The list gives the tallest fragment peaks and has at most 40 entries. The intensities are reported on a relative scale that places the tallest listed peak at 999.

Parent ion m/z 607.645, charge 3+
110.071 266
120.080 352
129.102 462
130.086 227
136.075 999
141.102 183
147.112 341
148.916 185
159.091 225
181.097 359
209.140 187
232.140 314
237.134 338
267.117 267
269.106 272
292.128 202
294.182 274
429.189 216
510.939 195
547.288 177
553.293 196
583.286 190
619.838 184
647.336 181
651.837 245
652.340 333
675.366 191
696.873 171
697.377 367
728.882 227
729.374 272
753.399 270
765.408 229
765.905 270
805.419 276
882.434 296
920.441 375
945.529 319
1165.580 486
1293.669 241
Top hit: YQHVKPWETVQMFK, near certain
Modifications: none | Calculated mass: 1819.9080 Da | Intensity explained: 59% | Bonds covered: 9 of 13 | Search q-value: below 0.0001 | From protein: N-acyl-phosphatidylethanolamine-hydrolyzing phospholipase D family protein (TGME49_320490, A0A125YX08) | Position in protein: 705-718 | Protein's organism: Toxoplasma gondii | Neutral mass: 1819.913 Da
Fragment assignments: 136.08: immonium Y; 1165.58: y9; 129.10: y1-H2O; 120.08: immonium F; 147.11: y1; 237.13: internal HV; 652.34: y5; 882.43: y7; 294.18: y2; 753.40: b6; 765.91: y12²⁺ M+1; 110.07: immonium H; 1293.67: y10; 765.41: y12²⁺; 130.09: y1-NH3; 159.09: immonium W; 429.19: b3; 292.13: b2; 583.29: y9²⁺; 209.14: internal HV-CO; 647.34: y10²⁺; 696.87: y11²⁺

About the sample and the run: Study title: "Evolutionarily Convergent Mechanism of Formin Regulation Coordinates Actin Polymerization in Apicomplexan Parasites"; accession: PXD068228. The biological material was derived from Toxoplasma gondii ME49. Recorded for this sample: strain: ME49; extract: in-gel tryptic digest. Proteolysis was carried out with trypsin. Acquisition was done on Orbitrap Eclipse.